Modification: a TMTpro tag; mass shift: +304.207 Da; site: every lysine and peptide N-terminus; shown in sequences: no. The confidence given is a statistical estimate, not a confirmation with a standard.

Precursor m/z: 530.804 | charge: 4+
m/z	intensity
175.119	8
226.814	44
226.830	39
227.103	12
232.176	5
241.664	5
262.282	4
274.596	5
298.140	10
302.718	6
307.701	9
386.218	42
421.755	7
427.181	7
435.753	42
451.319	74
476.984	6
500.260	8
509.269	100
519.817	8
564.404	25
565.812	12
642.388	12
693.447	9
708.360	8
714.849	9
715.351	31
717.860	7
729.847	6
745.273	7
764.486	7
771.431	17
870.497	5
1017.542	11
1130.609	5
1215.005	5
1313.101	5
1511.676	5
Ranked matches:
#1 HTVEVM(+15.99)IPEAEIK | confident
Modifications: oxidation on M6
Molecular formula: C82[13C]14H160N18[15N]4O28S
Calculated mass: 2119.1844 Da
Matched intensity: 63%
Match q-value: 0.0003
Neutral mass: 2119.187 Da
Peak annotations: 227.103 internal-PE, 298.140 internal-PEA, 386.218 b4^2+, 427.181 internal-PEAE, 435.753 b5^2+, 451.319 y1, 500.260 b6-H2O^2+, 509.269 b6^2+, 564.404 y2, 565.812 b7^2+, 642.388 b3, 693.447 y3, 764.486 y4, 771.431 b4, 870.497 b5, 1017.542 b6, 1130.609 b7

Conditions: The protease used was trypsin. The instrument in this experiment was Orbitrap Fusion Lumos.